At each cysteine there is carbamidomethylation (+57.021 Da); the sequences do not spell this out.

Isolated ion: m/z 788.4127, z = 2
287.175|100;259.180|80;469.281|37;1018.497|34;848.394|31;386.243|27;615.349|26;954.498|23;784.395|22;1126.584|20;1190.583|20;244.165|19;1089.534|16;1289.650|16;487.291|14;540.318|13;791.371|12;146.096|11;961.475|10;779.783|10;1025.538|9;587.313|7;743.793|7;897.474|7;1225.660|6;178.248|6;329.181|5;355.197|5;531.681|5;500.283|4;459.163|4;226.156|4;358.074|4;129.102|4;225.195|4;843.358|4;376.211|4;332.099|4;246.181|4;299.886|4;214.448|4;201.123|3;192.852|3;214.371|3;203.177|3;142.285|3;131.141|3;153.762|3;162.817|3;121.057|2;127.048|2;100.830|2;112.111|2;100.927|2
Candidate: KASVTDSEINEAAIK
Match probability: 60%
Runners-up: none
Ions assigned: 287.175 = b3; 259.180 = a3; 469.281 = b5-H2O; 386.243 = b4; 1190.583 = y11; 1089.534 = y10; 1289.650 = y12; 487.291 = b5; 129.102 = y1-H2O; 201.123 = internal VT

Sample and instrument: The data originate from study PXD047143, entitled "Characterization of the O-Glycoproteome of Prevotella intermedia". Sample species: Prevotella intermedia ATCC 25611 = DSM 20706. The sample: strain: ATCC 25611. Enzyme: trypsin. The mass spectrometer used for acquisition was Orbitrap Fusion Lumos.